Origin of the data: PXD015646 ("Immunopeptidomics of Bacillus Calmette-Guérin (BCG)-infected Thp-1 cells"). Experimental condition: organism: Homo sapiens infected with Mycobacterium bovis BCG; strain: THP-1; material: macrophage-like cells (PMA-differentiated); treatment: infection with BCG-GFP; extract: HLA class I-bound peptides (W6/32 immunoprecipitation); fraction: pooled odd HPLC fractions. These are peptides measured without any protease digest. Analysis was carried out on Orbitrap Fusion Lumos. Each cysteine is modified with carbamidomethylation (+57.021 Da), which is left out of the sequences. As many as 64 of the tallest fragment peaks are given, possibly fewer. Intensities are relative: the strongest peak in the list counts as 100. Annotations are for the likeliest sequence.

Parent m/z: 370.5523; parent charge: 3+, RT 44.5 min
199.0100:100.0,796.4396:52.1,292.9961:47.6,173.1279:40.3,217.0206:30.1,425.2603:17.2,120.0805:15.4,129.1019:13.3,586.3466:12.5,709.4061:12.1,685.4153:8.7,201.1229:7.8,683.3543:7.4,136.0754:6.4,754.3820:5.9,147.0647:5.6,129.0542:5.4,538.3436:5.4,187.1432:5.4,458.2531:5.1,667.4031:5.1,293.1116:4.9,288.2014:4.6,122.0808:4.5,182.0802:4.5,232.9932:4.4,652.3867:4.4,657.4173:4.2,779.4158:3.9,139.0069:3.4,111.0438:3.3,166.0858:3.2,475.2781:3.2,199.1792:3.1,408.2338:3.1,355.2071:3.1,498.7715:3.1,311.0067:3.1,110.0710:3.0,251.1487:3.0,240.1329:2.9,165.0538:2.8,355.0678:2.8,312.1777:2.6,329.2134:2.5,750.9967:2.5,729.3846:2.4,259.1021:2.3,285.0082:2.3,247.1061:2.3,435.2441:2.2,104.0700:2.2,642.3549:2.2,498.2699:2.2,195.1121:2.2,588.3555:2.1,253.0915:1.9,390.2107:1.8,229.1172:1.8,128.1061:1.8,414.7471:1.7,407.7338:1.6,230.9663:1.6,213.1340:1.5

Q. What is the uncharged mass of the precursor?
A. (m/z − 1.00728) × 3 = 1108.635 Da.

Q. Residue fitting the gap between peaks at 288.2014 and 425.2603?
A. That is a gap of 137.0589, so it matches histidine (H) (residue mass 137.0589).

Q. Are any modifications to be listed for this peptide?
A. No reportable modification.

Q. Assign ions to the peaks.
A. {"y2": 288.2014, "y3": 425.2603, "y3^2": 213.1340, "y4": 538.3436, "y5": 652.3867, "y6": 709.4061, "y6^2": 355.2071, "y7": 796.4396, "b2": 201.1229, "y3-NH3": 408.2338, "y7-NH3": 779.4158, "y7-NH3^2": 390.2107, "a2": 173.1279, "internal SGN": 259.1021, "H immonium": 110.0710}

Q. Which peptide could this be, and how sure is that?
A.
  SLISGNLHRI: 99%

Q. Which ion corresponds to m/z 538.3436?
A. The ion y4 gives the peak at m/z 538.3436; it corresponds to the last 4 residues (LHRI), charge 1+.

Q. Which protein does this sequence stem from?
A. F-box/WD repeat-containing protein 5 (FBXW5, Q969U6, Homo sapiens), residues 200 to 209.

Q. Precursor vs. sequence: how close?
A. Error in ppm: -0.2 (calculated m/z 370.5524).

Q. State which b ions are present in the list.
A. b2.